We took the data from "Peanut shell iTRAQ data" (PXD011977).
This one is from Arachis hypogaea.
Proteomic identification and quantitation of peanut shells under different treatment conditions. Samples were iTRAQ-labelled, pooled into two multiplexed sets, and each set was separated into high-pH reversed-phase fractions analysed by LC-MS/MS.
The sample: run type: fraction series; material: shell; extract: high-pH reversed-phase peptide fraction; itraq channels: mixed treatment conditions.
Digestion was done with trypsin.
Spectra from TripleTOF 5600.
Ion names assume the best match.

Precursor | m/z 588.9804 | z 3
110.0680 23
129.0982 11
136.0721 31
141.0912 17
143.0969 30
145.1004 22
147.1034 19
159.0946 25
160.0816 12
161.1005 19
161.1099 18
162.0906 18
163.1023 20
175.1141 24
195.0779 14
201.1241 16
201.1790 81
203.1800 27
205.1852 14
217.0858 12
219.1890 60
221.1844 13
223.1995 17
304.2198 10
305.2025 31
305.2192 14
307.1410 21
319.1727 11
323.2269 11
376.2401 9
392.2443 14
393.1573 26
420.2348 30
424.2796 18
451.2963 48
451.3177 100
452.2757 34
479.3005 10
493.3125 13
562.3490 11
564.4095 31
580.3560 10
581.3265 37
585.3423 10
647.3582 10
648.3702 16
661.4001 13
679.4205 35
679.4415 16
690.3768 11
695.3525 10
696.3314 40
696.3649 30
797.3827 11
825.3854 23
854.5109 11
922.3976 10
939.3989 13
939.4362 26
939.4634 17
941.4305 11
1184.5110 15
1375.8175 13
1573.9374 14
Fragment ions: 451.3177 (y1), 564.4095 (y2), 679.4205 (y3), 452.2757 (b1), 581.3265 (b2), 825.3854 (b4), 939.4362 (b5), 922.3976 (b5-NH3), 1184.5110 (b7-NH3), 424.2796 (a1)
Candidates: {"[iTRAQ8plex]-FEDENFN[Deamidated]LK[iTRAQ8plex]": 0.95}
Order not fixed by the main ion series: D3-E4